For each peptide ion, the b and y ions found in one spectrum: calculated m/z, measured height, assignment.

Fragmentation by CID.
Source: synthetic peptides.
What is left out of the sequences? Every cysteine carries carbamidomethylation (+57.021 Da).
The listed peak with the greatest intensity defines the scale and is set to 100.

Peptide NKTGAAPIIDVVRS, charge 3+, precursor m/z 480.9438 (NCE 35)
243.145 4 b2
262.151 13 y2
320.674 31 b7++
344.703 51 y6++
361.219 53 y3
377.216 36 b8++
433.758 76 b9++
449.771 51 y8++
460.288 27 y4
472.251 4 b5
491.272 18 b10++
540.806 42 b11++
543.289 44 b6
575.315 100 y5
590.340 22 b12++
599.843 4 y12++
668.391 78 b13++
688.399 44 y6
753.425 44 b8
801.483 4 y7
981.536 2 b10

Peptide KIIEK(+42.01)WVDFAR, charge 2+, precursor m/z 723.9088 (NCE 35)
242.186 4 b2
246.156 2 y2
327.713 1 b5++
355.270 9 b3
393.224 61 y3
397.203 1 y6++
470.287 5 b7++
482.256 5 y7++
484.313 9 b4
508.251 43 y4
527.800 5 b8++
546.777 2 y8++
601.334 4 b9++
603.319 7 y9++
607.320 28 y5
636.853 5 b10++
654.419 23 b5
659.861 13 y10++
793.399 79 y6
840.498 15 b6
939.566 27 b7
963.505 73 y7
1054.593 74 b8
1092.547 68 y8
1201.662 6 b9
1205.631 100 y9
1272.699 12 b10
1318.715 37 y10

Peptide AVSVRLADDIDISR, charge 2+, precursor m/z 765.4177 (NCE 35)
262.151 2 y2
357.213 5 b4
375.235 48 y3
452.722 5 y8++
490.262 5 y4
513.314 7 b5
578.304 2 b11++
603.346 68 y5
626.398 3 b6
634.846 1 b12++
636.849 5 y11++
678.362 2 b13++
680.365 4 y12++
697.436 6 b7
718.373 85 y6
729.899 3 y13++
812.462 100 b8
833.400 9 y7
904.437 12 y8
927.489 80 b9
1017.521 15 y9
1040.573 5 b10
1155.600 80 b11
1268.684 6 b12
1355.717 6 b13

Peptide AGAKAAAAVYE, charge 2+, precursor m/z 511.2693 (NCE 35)
148.060 3 y1
271.158 2 b7++
311.124 68 y2
356.211 3 b9++
399.235 2 b5
410.192 7 y3
411.721 3 y8++
437.743 17 b10++
447.240 3 y9++
470.272 4 b6
475.751 11 y10++
481.229 23 y4
541.309 11 b7
552.266 1 y5
612.346 12 b8
623.304 2 y6
711.415 100 b9
822.436 2 y8
874.478 36 b10

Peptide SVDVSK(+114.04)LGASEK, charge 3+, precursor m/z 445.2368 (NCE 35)
187.108 8 b2
302.135 4 b3
363.187 2 y3
365.690 1 b6++
401.203 3 b4
422.232 7 b7++
423.738 3 y7++
434.225 5 y4
467.254 6 y8++
488.235 2 b5
491.246 20 y5
516.788 7 y9++
529.777 2 b10++
574.301 100 y10++
604.330 4 y6

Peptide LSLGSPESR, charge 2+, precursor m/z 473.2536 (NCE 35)
175.119 3 y1
201.123 30 b2
244.627 4 y4++
262.151 5 y2
288.143 3 y5++
314.207 13 b3
316.654 1 y6++
371.229 11 b4
373.196 63 y7++
391.194 2 y3
416.712 21 y8++
458.261 22 b5
488.246 69 y4
555.314 1 b6
575.278 33 y5
632.300 100 y6
684.356 3 b7
745.384 72 y7
771.388 2 b8
832.416 16 y8

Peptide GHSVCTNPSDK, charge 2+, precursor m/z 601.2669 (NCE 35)
195.088 34 b2
282.120 14 b3
381.188 7 b4
446.225 24 y4
541.219 10 b5
560.267 10 y5
661.315 14 y6
756.309 21 b7
821.346 41 y7
920.414 69 y8
1007.446 100 y9
1055.421 10 b10

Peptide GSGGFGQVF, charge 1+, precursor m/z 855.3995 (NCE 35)
393.213 3 y3
406.172 3 b5
450.235 4 y4
463.194 4 b6
591.252 16 b7
597.303 5 y5
654.325 47 y6
690.321 100 b8
711.346 14 y7

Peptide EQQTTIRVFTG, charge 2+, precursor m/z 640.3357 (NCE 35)
258.108 8 b2
324.155 16 y3
346.708 2 y6++
386.167 3 b3
423.224 10 y4
478.762 11 b8++
487.215 10 b4
511.785 13 y9++
552.296 97 b9++
575.814 21 y10++
579.325 100 y5
588.262 13 b5
602.820 100 b10++
692.409 52 y6
701.346 11 b6
793.457 40 y7
857.448 21 b7
894.504 40 y8
956.516 35 b8
1022.563 30 y9
1103.584 32 b9

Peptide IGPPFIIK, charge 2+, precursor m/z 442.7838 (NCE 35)
171.113 4 b2
357.731 100 y6++
386.242 1 y7++
617.402 4 y5
714.455 18 y6
738.455 2 b7
771.476 11 y7

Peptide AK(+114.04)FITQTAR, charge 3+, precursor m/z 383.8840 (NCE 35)
174.106 3 y3++
175.119 4 y1
238.135 19 y4++
246.156 18 y2
287.671 10 b4++
288.659 33 y5++
314.182 17 b2
338.195 100 b5++
345.201 11 y6++
347.204 78 y3
402.224 21 b6++
418.735 21 y7++
452.748 16 b7++
461.251 15 b3
475.262 72 y4
488.267 2 b8++
539.804 3 y8++
574.335 51 b4
576.310 21 y5
675.382 13 b5
803.441 2 b6

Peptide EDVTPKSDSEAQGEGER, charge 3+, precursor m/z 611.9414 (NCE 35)
245.077 2 b2
304.162 2 y2
338.156 12 y6++
344.145 2 b3
361.183 20 y3
373.675 12 y7++
438.196 1 y8++
445.193 6 b4
481.712 2 y9++
490.226 15 y4
539.226 2 y10++
542.246 4 b5
544.741 6 b10++
547.247 100 y5
580.259 17 b11++
582.742 2 y11++
644.289 33 b12++
646.789 1 y12++
672.799 5 b13++
675.306 39 y6
695.316 82 y13++
737.321 11 b14++
746.343 45 y7
765.831 1 b15++
795.374 20 y15++
830.353 4 b16++
852.887 1 y16++
1088.474 4 b10
1159.511 3 b11

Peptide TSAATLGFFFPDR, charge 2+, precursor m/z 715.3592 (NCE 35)
260.124 4 b3
290.146 4 y2
331.161 4 b4
387.199 65 y3
414.706 7 y6++
432.209 7 b5
443.216 4 y7++
499.758 7 y8++
534.267 74 y4
545.293 26 b6
550.282 9 y9++
585.801 7 y10++
602.314 17 b7
621.319 7 y11++
664.835 4 y12++
681.336 39 y5
749.383 11 b8
828.404 30 y6
885.425 100 y7
896.451 30 b9
998.509 26 y8
1043.520 28 b10
1099.557 20 y9
1170.594 4 y10
1241.631 2 y11
1255.599 4 b12

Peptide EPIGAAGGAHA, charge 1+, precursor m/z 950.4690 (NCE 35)
298.151 3 y3
355.172 3 y4
412.194 18 y5
483.231 21 y6
539.282 2 b6
554.268 9 y7
596.304 2 b7
611.290 81 y8
653.325 6 b8
724.362 99 b9
821.426 100 y10
861.421 96 b10